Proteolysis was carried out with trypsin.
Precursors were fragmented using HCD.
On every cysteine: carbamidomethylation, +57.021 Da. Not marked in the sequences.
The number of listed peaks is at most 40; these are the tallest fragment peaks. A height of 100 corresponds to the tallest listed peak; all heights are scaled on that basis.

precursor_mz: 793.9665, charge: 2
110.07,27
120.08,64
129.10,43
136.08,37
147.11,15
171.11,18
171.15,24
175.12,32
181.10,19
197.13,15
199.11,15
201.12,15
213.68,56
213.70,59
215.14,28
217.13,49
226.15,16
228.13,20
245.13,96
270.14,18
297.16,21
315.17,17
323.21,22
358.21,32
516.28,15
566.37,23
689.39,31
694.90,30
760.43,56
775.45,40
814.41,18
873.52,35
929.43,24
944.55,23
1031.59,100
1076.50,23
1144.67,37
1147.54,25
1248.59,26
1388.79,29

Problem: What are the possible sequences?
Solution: VVPFISAIASAEVKR [0.99]

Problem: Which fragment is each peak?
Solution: 175.12 is y1 | 689.39 is y6 | 760.43 is y7 | 873.52 is y8 | 944.55 is y9 | 1031.59 is y10 | 1144.67 is y11 | 1388.79 is y13 | 694.90 is y13++ | 171.15 is a2 | 358.21 is int(PFI) | 516.28 is int(PFISA) | 120.08 is immonium F

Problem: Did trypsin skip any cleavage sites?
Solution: 1 (after K14).

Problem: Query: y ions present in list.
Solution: y1, y6, y7, y8, y9, y10, y11 and y13.